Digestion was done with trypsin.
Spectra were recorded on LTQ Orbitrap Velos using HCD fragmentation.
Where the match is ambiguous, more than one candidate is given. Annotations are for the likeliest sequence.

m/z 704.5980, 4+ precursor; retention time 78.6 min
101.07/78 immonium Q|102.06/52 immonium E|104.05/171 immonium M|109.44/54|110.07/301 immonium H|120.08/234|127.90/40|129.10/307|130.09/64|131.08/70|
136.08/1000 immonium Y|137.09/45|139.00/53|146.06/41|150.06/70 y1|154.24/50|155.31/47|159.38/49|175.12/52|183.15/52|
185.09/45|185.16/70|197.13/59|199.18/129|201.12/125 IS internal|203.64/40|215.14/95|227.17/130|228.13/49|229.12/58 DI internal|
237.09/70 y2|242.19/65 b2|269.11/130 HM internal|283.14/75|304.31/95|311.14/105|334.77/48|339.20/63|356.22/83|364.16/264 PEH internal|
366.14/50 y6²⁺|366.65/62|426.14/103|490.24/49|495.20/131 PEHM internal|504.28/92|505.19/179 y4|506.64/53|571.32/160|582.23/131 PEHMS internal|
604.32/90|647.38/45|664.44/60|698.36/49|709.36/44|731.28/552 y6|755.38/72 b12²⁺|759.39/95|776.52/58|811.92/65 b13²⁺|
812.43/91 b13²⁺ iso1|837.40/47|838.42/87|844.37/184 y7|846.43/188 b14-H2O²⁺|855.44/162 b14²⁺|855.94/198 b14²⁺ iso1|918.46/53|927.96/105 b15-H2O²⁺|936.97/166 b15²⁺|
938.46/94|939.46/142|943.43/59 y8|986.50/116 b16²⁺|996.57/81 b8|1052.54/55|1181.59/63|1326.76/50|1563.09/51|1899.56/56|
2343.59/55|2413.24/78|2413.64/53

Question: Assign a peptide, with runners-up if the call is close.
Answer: LKQGLYRHPWDDISYVLPEHMSM
How sure: 0.99
Could also be: none close

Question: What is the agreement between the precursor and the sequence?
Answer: The calculated m/z equals 704.5978; accordingly, the error equals +0.3 ppm.